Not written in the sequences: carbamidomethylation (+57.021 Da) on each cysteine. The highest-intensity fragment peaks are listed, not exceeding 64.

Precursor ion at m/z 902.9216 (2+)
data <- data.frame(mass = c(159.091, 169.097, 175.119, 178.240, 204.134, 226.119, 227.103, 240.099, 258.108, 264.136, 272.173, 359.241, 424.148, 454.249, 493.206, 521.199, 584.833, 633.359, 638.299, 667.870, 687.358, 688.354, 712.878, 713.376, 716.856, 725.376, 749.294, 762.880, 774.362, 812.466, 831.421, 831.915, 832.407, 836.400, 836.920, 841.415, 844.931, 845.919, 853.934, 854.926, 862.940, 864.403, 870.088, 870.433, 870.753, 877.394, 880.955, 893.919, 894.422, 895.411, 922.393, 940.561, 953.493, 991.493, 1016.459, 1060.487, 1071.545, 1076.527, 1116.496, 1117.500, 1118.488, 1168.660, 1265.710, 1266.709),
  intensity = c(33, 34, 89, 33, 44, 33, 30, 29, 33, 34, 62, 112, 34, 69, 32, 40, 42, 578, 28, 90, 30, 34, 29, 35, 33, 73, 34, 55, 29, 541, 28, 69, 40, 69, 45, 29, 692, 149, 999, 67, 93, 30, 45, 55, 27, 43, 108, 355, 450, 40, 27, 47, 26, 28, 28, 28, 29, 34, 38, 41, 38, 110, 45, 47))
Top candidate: EQDS(+79.97)PPMKPGALDAIR
Conf.: 99%
Mods: phosphorylation on S4; Elemental formula: C73H122N21O28PS; Calculated monoisotopic mass: 1803.8227 Da; Mass error: +3.3 ppm; Source protein: Reticulon-1 (Rtn1, Q8K0T0); Residues: 484-499; Species: Mus musculus
Interpreted peaks: 175.119: y1; 226.119: internal-PGA; 240.099: b2-18; 258.108: b2; 359.241: y3; 454.249: internal-PPMK; 584.833: y11^2; 633.359: y12^2; 667.870: y13-98^2; 716.856: y13^2; 725.376: y14-98^2; 774.362: y14^2; 812.466: y8; 853.934: prec-98^2; 893.919: prec-18^2; 894.422: prec-17^2; 895.411: b8-98; 940.561: y9; 1168.660: y11; 1265.710: y12; 1266.709: y12 M+1

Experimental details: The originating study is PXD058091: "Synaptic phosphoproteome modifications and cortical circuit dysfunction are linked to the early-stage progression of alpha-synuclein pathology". The specimen is from Mus musculus. Experimental condition: strain: C57; material: sensorimotor cortex homogenate; treatment: alpha-synuclein preformed fibrils; time: 3 months post-injection; extract: phosphopeptide enrichment (PolyMAC). Proteins were digested with trypsin. For these measurements the instrument was Orbitrap Fusion Lumos and fragmentation was done by HCD.